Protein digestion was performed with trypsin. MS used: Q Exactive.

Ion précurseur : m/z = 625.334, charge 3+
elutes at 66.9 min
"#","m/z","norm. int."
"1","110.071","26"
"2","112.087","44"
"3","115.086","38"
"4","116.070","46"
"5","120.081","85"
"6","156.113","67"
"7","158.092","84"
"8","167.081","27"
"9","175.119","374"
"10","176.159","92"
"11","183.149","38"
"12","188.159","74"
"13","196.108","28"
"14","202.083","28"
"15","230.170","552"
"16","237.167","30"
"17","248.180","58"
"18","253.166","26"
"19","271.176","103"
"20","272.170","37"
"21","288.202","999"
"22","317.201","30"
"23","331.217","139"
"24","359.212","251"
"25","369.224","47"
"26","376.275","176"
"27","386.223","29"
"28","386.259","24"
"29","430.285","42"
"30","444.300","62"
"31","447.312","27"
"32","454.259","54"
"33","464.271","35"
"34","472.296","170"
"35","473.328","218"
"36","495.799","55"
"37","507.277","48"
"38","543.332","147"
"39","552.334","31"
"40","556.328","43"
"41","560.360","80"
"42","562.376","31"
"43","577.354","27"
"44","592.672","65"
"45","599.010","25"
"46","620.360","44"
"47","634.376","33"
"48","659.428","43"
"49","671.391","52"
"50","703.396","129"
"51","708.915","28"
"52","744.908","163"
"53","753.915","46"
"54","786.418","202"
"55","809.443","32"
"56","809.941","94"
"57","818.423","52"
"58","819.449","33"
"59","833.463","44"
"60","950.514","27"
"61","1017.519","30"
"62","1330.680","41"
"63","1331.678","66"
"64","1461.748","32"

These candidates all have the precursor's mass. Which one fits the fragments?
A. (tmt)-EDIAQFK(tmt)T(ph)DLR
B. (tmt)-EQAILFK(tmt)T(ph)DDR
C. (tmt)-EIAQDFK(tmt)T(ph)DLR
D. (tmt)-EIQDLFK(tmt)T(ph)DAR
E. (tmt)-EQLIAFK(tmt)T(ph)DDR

C.

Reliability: 0.99
Peak assignments: 288.202 (y2), 230.170 (tag ion), 175.119 (y1), 359.212 (b1), 786.418 (b5), 472.296 (b2), 744.908 (b9-H3PO4++), 543.332 (b3), 331.217 (a1), 271.176 (y2-NH3), 120.081 (immonium F), 158.092 (y1-NH3), 592.672 (p-H3PO4+++), 444.300 (a2), 495.799 (y6-H3PO4++), 671.391 (b4), 620.360 (DFK(tmt) internal), 112.087 (immonium R-NH3)